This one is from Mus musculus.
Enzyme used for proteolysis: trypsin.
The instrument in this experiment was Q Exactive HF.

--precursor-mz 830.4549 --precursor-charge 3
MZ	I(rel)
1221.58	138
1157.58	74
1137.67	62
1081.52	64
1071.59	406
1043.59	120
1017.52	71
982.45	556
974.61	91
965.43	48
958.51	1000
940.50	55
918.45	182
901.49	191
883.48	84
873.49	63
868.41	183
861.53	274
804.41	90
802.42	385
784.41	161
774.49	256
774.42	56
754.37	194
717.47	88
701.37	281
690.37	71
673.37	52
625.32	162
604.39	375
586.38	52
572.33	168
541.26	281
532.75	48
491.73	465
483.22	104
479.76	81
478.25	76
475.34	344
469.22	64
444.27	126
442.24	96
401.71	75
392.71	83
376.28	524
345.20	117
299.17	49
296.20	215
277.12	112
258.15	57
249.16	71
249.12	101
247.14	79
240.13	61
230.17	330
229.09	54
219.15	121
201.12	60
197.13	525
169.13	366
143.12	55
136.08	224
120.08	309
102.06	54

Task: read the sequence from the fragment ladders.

The 3+ precursor at m/z 830.4549 corresponds to a neutral mass of 2488.343 Da.

y-ion ladder, read starting at the C-terminus, from H2O plus a proton (19.018):
y1 376.28: +357.26 = K(+229.16)
y2 475.34: +99.06 = V
y3 604.39: +129.05 = E
y4 717.47: +113.08 = L/I
y5 774.49: +57.02 = G
y6 861.53: +87.04 = S
y7 974.61: +113.08 = L/I
y8 1137.67: +163.06 = Y
Between the last y ion and the whole peptide (MH+): 1351.68 = unidentified residues

Starting from a proton (1.007), the b series reads from the N-terminus:
b2 478.25: +477.24 = a gap that could be M(+15.99) + T, after taking off the terminal +229.16
b3 625.32: +147.07 = F
b4 754.37: +129.05 = E
b5 868.41: +114.04 = N
b6 982.45: +114.04 = N
b7 1081.52: +99.07 = V

Joining the ladders at b 1081.52 and y 1137.67: 271.17 = unidentified residues

Together the steps give {477.24}FENNV{271.17}YLSGLEVK(tmt), with each open stretch written as its mass. Each L may be isoleucine.

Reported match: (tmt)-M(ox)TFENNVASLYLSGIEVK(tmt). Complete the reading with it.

477.24 = (tmt)-M(ox)T (calculated 477.246)
271.17 = ASL (calculated 271.153)
Its calculated mass is 2488.329 Da, and the precursor gives 2488.343.

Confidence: very high, 99%
Fragment ions: 376.28: y1, 475.34: y2, 604.39: y3, 717.47: y4, 774.49: y5, 861.53: y6, 974.61: y7, 1137.67: y8, 478.25: b2, 625.32: b3, 754.37: b4, 868.41: b5, 982.45: b6, 1081.52: b7, 586.38: y3-H2O, 690.37: b4-CH4SO, 804.41: b5-CH4SO, 918.45: b6-CH4SO, 965.43: b6-NH3, 1017.52: b7-CH4SO, 1221.58: b9-H2O, 240.13: internal-VAS-H2O, 258.15: internal-VAS, 102.06: imm E, 120.08: imm F, 136.08: imm Y, 230.17: intact tag